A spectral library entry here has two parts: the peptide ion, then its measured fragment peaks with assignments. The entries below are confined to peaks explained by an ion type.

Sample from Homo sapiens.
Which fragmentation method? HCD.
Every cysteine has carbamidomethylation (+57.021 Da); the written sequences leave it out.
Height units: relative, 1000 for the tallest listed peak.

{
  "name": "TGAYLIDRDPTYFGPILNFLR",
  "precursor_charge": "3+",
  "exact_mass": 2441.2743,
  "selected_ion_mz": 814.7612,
  "mz_array": [120.081, 127.087, 131.081, 136.076, 155.081, 159.076, 175.119, 183.149, 211.144, 230.113, 249.159, 268.165, 277.154, 365.182, 393.176, 435.271, 436.770, 465.284, 478.266, 488.248, 500.246, 506.261, 549.314, 593.298, 602.301, 662.398, 674.830, 775.482, 854.962, 872.534, 890.472, 912.476, 929.556, 969.016, 1005.501, 1025.561, 1076.625, 1107.090, 1142.615, 1175.601, 1185.588, 1203.601, 1239.685, 1366.664, 1437.791, 1513.726, 1570.751],
  "intensity_array": [204, 39, 46, 560, 75, 240, 116, 172, 69, 296, 36, 51, 35, 128, 122, 71, 301, 56, 84, 68, 58, 117, 288, 82, 39, 509, 49, 161, 141, 771, 61, 246, 1000, 390, 189, 334, 563, 181, 49, 38, 156, 183, 137, 156, 81, 73, 112],
  "assignment": ["F immonium", "GP-28 internal", "a2", "Y immonium", "GP internal", "b2", "y1", "PI-28 internal", "PI internal", "b3", "YL-28 internal", "GPI internal", "YL internal", "a4", "b4", "y3", "y7(2+)", "y8(2+)", "a5", "b5-18", "IDRD internal", "b5", "y4", "b11-18(2+)", "b11(2+)", "y5", "b12-18(2+)", "y6", "y14(2+)", "y7", "b8", "y15(2+)", "y8", "y16(2+)", "b9", "y17(2+)", "y9", "y18(2+)", "y19(2+)", "a11", "b11-18", "b11", "y10", "b12", "y12", "b13", "b14"]
}
Conf.: 99%

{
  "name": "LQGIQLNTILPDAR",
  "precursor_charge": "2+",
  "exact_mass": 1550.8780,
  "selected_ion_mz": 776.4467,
  "mz_array": [143.118, 171.114, 175.120, 225.124, 242.151, 246.157, 282.145, 299.172, 441.208, 458.239, 523.294, 571.324, 684.407, 785.455, 899.493, 1012.579, 1140.641, 1310.742],
  "intensity_array": [32, 43, 179, 142, 330, 1000, 42, 453, 39, 352, 40, 280, 66, 194, 246, 326, 202, 187],
  "assignment": ["GI-28 internal", "GI internal", "y1", "b2-17", "b2", "y2", "b3-17", "b3", "y4-17", "y4", "b5-17", "y5", "y6", "y7", "y8", "y9", "y10", "y12"]
}
Conf.: 99%

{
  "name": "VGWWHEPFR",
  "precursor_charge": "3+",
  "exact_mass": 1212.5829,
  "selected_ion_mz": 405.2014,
  "mz_array": [102.055, 110.071, 112.087, 120.081, 129.102, 157.097, 159.091, 175.118, 216.112, 244.107, 249.096, 267.108, 296.149, 322.186, 324.144, 343.173, 402.214, 419.238, 427.699, 436.213, 453.185, 520.738, 529.251, 530.269, 548.281, 557.763, 567.243, 685.340, 871.419],
  "intensity_array": [69, 340, 35, 461, 461, 100, 1000, 289, 225, 218, 33, 89, 41, 40, 126, 364, 73, 635, 207, 296, 84, 38, 48, 70, 378, 212, 56, 674, 298],
  "assignment": ["E immonium", "H immonium", "R-17 immonium", "F immonium", "a2", "b2", "W immonium", "y1", "GW-28 internal", "GW internal", "HE-18 internal", "HE internal", "WH-28 internal", "y2", "WH internal", "b3", "y3-17", "y3", "y6-17(2+)", "y6(2+)", "WHE internal", "y7-17(2+)", "b4", "y4-18", "y4", "y8(2+)", "GWWH internal", "y5", "y6"]
}
Conf.: 99%

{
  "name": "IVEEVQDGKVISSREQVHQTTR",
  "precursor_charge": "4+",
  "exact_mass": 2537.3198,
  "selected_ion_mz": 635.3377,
  "mz_array": [101.071, 102.055, 110.071, 173.128, 175.119, 185.164, 201.123, 213.159, 228.133, 229.118, 231.097, 241.080, 259.091, 340.150, 358.160, 575.981, 621.324, 657.008, 664.833, 690.034, 721.377, 733.046, 776.062, 809.085, 834.954, 852.405, 863.471, 920.983, 976.492, 985.015, 1034.547],
  "intensity_array": [134, 190, 186, 69, 137, 1000, 151, 362, 147, 161, 84, 102, 263, 55, 125, 67, 51, 71, 156, 289, 269, 226, 862, 293, 57, 79, 329, 256, 56, 272, 130],
  "assignment": ["Q immonium", "E immonium", "H immonium", "IS-28 internal", "y1", "a2", "IS internal", "b2", "VQ internal", "VE internal", "EE-28 internal", "EE-18 internal", "EE internal", "VEE-18 internal", "VEE internal", "y15(3+)", "y10(2+)", "y17(3+)", "y11(2+)", "y18(3+)", "y12(2+)", "y19(3+)", "y20(3+)", "y21(3+)", "y14(2+)", "b8-18", "y15(2+)", "y16(2+)", "y17-17(2+)", "y17(2+)", "y18(2+)"]
}
Conf.: 98%

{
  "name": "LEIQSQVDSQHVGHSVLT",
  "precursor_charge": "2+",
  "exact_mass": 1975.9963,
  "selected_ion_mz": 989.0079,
  "mz_array": [101.071, 110.072, 215.139, 216.098, 225.124, 233.150, 242.150, 243.134, 329.182, 356.218, 371.193, 381.189, 458.224, 484.277, 553.299, 556.310, 571.309, 613.332, 699.367, 712.400, 747.372, 779.886, 798.440, 802.396, 802.892, 811.404, 811.903, 814.395, 823.401, 849.459, 858.939, 863.930, 867.943, 872.936, 920.972, 929.486, 980.005, 980.508, 1064.551, 1179.577, 1265.613, 1278.646, 1364.683, 1389.682, 1406.705, 1493.737, 1604.772, 1621.797],
  "intensity_array": [109, 79, 266, 90, 67, 67, 299, 1000, 76, 244, 92, 73, 50, 164, 58, 75, 100, 149, 81, 83, 59, 83, 85, 69, 107, 58, 78, 103, 153, 176, 142, 178, 146, 216, 67, 168, 75, 110, 189, 366, 82, 264, 92, 88, 97, 407, 78, 61],
  "assignment": ["Q immonium", "H immonium", "a2", "QS internal", "b2-18", "y2", "IQ internal", "b2", "IQS internal", "b3", "EIQ internal", "VGHS internal", "EIQS internal", "b4", "b5-18", "y5", "b5", "y6", "b6", "y7", "y14(2+)", "b14(2+)", "b7", "y15-18(2+)", "y15-17(2+)", "y15(2+)", "y15(2+) M+1", "b15-18(2+)", "b15(2+)", "y8", "y16-18(2+)", "b16-18(2+)", "y16(2+)", "b16(2+)", "b17-17(2+)", "b17(2+)", "precursor-18(2+)", "precursor-18(2+) M+1", "y10", "y11", "b11", "y12", "b12", "y13-17", "y13", "y14", "y15-17", "y15"]
}
Conf.: 99%

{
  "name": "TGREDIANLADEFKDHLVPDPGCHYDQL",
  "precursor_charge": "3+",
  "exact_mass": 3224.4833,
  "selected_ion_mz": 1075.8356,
  "mz_array": [350.216, 452.169, 559.244, 615.232, 672.327, 675.306, 730.258, 743.362, 829.397, 838.395, 857.407, 898.409, 906.926, 954.463, 963.468, 970.491, 972.383, 989.412, 1003.997, 1013.002, 1069.829, 1110.041, 1110.532, 1119.041, 1156.554, 1201.489, 1276.099, 1285.596, 1300.556, 1432.664],
  "intensity_array": [31, 45, 138, 90, 47, 95, 179, 51, 35, 74, 64, 30, 104, 42, 233, 70, 57, 1000, 61, 719, 39, 42, 72, 728, 167, 367, 39, 73, 85, 56],
  "assignment": ["HLV internal", "PGCH internal", "b5", "PGCHY internal", "b6", "y5", "PGCHYD internal", "b7", "b15-18(2+)", "b15(2+)", "b8", "b16-17(2+)", "b16(2+)", "b17-18(2+)", "b17(2+)", "b9", "y8-17", "y8", "b18-18(2+)", "b18(2+)", "precursor-18(3+)", "b20-18(2+)", "b20-17(2+)", "b20(2+)", "b11", "y10", "b23(2+)", "b12", "y11", "b13"]
}
Conf.: 99%